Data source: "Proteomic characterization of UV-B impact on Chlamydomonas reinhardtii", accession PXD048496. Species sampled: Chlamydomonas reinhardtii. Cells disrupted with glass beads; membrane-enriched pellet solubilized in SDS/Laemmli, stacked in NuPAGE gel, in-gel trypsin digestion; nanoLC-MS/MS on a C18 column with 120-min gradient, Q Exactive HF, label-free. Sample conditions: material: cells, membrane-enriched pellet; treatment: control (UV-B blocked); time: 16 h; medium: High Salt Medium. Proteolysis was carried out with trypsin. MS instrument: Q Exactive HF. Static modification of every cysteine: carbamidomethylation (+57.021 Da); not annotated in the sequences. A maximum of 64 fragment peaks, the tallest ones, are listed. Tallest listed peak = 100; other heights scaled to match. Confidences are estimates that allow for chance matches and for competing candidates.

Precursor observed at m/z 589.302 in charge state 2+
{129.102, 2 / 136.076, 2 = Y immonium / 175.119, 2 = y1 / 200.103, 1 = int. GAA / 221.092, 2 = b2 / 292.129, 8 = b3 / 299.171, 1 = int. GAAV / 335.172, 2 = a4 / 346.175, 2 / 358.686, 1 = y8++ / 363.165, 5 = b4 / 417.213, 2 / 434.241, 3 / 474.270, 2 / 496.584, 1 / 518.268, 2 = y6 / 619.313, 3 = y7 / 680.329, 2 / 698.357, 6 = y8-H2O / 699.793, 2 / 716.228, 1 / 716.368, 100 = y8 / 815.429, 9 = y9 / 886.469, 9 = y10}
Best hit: YGAAVPTGGATGR - almost certain, 99%
Modifications: none
Explained intensity: 90%
Protein: SRCR domain-containing protein (CHLRE_10g420850v5, A0A2K3D963)